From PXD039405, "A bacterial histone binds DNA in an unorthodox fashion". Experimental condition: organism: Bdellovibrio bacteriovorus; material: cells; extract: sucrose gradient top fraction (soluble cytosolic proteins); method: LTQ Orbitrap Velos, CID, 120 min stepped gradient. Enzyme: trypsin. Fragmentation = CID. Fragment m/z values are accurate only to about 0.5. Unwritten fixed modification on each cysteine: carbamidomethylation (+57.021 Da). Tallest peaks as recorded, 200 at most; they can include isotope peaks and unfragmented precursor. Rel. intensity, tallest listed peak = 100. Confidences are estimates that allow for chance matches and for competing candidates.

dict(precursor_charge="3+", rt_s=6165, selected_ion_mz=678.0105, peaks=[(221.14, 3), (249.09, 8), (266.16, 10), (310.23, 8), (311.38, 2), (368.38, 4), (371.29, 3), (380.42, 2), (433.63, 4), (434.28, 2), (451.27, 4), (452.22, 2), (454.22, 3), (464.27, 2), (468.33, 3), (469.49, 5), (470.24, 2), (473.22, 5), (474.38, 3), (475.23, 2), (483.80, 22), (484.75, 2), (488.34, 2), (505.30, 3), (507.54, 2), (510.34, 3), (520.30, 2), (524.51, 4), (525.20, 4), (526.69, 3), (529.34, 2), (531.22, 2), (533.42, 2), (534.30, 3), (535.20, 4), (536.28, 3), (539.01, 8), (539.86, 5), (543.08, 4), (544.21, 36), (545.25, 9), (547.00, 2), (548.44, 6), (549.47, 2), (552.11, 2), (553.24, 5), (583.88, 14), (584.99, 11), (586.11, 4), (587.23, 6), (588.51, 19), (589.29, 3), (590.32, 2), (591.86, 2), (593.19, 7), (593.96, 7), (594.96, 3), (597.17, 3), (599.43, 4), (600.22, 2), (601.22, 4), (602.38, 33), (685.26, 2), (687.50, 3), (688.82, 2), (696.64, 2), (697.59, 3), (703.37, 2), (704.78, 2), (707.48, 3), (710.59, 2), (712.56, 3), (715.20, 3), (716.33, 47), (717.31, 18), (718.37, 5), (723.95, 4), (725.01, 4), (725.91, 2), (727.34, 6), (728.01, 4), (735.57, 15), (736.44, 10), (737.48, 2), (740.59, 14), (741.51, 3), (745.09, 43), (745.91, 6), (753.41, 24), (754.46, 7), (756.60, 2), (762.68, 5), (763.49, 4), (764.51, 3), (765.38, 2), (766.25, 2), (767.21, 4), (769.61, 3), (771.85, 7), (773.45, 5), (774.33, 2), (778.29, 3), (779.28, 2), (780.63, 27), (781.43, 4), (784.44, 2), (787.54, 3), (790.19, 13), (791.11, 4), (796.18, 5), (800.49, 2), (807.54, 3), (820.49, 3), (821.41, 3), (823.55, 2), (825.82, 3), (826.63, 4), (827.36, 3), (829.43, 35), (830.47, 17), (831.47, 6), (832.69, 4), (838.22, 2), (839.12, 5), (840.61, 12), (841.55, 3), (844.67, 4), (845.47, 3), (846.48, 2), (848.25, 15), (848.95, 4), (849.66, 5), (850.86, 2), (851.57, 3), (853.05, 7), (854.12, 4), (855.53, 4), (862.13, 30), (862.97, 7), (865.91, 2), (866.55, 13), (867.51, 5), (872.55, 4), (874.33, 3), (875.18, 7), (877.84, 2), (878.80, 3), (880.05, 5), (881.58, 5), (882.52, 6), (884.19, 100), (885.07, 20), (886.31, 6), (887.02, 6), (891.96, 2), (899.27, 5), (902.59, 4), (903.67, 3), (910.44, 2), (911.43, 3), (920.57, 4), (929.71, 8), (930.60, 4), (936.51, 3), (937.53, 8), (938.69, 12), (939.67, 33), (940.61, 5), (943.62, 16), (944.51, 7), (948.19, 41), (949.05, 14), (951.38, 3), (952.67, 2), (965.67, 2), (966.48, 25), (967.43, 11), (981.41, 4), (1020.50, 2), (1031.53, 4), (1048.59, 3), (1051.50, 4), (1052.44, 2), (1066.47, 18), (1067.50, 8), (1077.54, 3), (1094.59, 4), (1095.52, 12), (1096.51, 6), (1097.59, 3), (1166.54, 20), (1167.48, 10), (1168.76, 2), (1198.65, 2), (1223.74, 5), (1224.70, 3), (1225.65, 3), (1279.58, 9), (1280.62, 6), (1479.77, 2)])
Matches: {"HQSTVSIIAEHLGDAYYK": 0.99}
Modifications: none | Formula: C91H138N24O29 | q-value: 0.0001 | Organism: Bdellovibrio bacteriovorus | Precursor neutral mass: 2031.010 Da | Order not fixed by the main ion series: S6-I7, G13-D14
Fragment assignments:
884.19 → y16²⁺
716.33 → y6
745.09 → b14²⁺
948.19 → y17²⁺
544.21 → y4
829.43 → y7
602.38 → b11²⁺
862.13 → b16²⁺
780.63 → b15²⁺
966.48 → y8
753.41 → b7
483.80 → y8²⁺
1166.54 → y10
1066.47 → b10
717.31 → y6+i
830.47 → y7+i
943.62 → b17²⁺
740.59 → y13²⁺
583.88 → y10²⁺
866.55 → b8
790.19 → y14²⁺
1095.52 → y9
840.61 → y15²⁺
967.43 → y8+i
1167.48 → y10+i
266.16 → b2
1279.58 → y11
545.25 → y4+i
310.23 → y2
1067.50 → b10+i
937.53 → b9
754.46 → b7+i
1280.62 → y11+i
1096.51 → y9+i
473.22 → y3
867.51 → b8+i
553.24 → b5
454.22 → b4
1479.77 → y13